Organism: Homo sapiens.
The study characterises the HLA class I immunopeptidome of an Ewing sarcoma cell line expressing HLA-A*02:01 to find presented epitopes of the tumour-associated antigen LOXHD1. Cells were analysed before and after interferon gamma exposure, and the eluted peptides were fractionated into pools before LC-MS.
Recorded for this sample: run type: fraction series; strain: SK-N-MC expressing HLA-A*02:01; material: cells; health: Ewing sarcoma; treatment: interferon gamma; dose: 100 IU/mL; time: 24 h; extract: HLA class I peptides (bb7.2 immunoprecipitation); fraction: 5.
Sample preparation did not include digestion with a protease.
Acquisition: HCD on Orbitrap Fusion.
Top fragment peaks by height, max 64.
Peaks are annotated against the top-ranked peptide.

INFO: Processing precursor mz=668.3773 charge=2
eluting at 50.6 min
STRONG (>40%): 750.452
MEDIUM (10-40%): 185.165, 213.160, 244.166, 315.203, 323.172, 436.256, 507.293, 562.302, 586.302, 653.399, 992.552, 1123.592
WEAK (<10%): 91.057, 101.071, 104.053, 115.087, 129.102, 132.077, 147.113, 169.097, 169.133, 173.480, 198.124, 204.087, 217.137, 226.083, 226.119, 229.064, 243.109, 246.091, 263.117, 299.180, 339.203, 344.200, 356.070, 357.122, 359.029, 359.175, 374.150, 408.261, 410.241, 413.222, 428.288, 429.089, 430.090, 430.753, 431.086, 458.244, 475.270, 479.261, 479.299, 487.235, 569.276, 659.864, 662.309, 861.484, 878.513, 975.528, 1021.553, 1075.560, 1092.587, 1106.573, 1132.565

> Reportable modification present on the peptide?
No, there is none to report.

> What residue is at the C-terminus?
K = lysine.

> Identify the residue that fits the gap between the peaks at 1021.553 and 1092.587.
The gap is 71.034, which matches alanine (A), residue mass 71.037.

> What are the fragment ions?
147.113 = y1, 244.166 = y2, 315.203 = y3, 428.288 = y4, 653.399 = y6, 750.452 = y7, 878.513 = y8, 992.552 = y9, 1123.592 = y10, 562.302 = y10++, 213.160 = b2, 344.200 = b3, 458.244 = b4, 586.302 = b5, 1021.553 = b9, 1092.587 = b10, 129.102 = y1-H2O, 861.484 = y8-NH3, 975.528 = y9-NH3, 1106.573 = y10-NH3, 569.276 = b5-NH3, 1075.560 = b10-NH3, 185.165 = a2, 659.864 = precursor-NH3++, 169.097 = int AP, 198.124 = int QP-CO, 226.119 = int QP, 243.109 = int NQ, 246.091 = int MN, 323.172 = int QPP, 339.203 = int PQI, 359.175 = int LMN, 374.150 = int MNQ, 410.241 = int PQIA, 436.256 = int PPQI, 487.235 = int LMNQ, 507.293 = int PPQIA, 101.071 = imm(Q), 104.053 = imm(M)

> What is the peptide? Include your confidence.
1) VLMNQPPQIAPK	0.99

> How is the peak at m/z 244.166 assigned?
m/z: 244.166 | Ion: y2 | Description: the last 2 residues (PK), charge 1+

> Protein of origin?
Eukaryotic translation initiation factor 4 gamma 1 (EIF4G1, Q04637), residues 163 to 174.

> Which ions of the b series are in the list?
b2, b3, b4, b5, b9 and b10.